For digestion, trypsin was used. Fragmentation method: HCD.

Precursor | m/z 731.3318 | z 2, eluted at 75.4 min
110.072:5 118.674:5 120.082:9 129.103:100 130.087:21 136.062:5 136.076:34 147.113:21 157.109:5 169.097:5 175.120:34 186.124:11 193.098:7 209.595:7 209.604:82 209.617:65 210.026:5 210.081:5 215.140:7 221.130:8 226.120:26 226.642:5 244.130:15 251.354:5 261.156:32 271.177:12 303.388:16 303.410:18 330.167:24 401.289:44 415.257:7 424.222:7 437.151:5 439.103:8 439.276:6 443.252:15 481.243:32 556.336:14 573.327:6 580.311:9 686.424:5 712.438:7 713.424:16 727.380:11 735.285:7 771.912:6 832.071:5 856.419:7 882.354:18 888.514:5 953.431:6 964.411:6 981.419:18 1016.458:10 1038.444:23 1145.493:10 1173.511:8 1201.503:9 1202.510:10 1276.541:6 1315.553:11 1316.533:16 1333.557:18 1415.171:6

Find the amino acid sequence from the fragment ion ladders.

The precursor at m/z 731.3318 with charge 2+ has a neutral mass of 1460.649 Da.

Beginning at water plus a proton (19.018), read the y ions from the C-terminus:
y1 147.113: +128.095 = K
y2 261.156: +114.043 = N
y3 424.222: +163.066 = Y
y4 481.243: +57.021 = G
y5 580.311: +99.068 = V
y6 727.380: +147.069 = F
y7 856.419: +129.039 = E
y8 1016.458: +160.039 = C(+57.02)
y9 1145.493: +129.035 = E
y10 1276.541: +131.048 = M
y11 1333.557: +57.016 = G
How far from the last y ion to MH+? 128.10 = K

The b series goes from the N-terminus, and its starting value is a proton (1.007):
b2 186.124: +185.117 = possibly G + K
b ion 735.285: +549.161 = an unread stretch
b ion 882.354: +147.069 = F
b ion 981.419: +99.065 = V
b ion 1038.444: +57.025 = G
b ion 1201.503: +163.059 = Y
b ion 1315.553: +114.050 = N
Remaining mass between the last b ion and MH+ - H2O: 128.09 = K

matched_peptide = KGMEC(cam)EFVGYNK; calculated_mass = 1460.643 Da.

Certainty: high
Matched peaks: imm(F) at 120.08 | y1-H2O at 129.10 | y1-NH3 at 130.09 | imm(Y) at 136.08 | y1 at 147.11 | b2-NH3 at 169.10 | b2 at 186.12 | y2-NH3 at 244.13 | y2 at 261.16 | y3 at 424.22 | int C(cam)EF at 437.15 | y4 at 481.24 | y5 at 580.31 | y6 at 727.38 | b6 at 735.29 | y7 at 856.42 | b7 at 882.35 | a8 at 953.43 | b8 at 981.42 | y8 at 1016.46 | b9 at 1038.44 | y9 at 1145.49 | a10 at 1173.51 | b10 at 1201.50 | b10 M+1 at 1202.51 | y10 at 1276.54 | b11 at 1315.55 | y11-NH3 at 1316.53 | y11 at 1333.56